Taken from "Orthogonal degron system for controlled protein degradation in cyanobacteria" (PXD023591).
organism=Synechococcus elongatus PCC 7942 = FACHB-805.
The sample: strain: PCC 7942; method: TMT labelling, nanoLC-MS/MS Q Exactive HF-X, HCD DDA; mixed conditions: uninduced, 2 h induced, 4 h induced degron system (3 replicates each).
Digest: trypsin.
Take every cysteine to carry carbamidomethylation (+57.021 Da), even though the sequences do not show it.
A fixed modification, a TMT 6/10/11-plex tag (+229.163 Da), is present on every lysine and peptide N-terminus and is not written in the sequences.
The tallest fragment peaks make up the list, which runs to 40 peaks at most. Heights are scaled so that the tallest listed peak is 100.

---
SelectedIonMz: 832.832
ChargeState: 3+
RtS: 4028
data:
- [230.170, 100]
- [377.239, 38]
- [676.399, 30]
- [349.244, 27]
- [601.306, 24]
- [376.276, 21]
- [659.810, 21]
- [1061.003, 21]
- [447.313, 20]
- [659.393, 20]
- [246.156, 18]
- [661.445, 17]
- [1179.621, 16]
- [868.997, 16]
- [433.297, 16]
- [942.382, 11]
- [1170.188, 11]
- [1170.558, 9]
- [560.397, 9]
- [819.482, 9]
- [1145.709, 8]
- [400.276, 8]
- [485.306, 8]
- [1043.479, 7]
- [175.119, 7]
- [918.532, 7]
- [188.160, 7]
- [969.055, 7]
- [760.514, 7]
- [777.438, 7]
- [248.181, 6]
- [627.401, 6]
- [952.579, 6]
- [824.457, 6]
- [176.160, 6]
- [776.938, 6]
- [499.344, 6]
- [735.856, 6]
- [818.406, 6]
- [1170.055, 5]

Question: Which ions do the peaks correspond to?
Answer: 230.17 [intact tag], 376.28 [y1], 400.28 [b2], 447.31 [y2], 485.31 [b7²⁺], 499.34 [b3], 560.40 [y3], 627.40 [b4], 661.45 [y4], 676.40 [b11²⁺], 760.51 [y5], 776.94 [b14²⁺], 777.44 [b14²⁺ iso1], 869.00 [b16²⁺], 918.53 [b17²⁺], 952.58 [b7-NH3], 969.06 [b18²⁺], 1145.71 [y10]

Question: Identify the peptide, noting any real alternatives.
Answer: GLVQSVRPLGDGSGLAVTIAK
P(correct): 99%

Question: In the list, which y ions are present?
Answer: y1, y2, y3, y4, y5 and y10.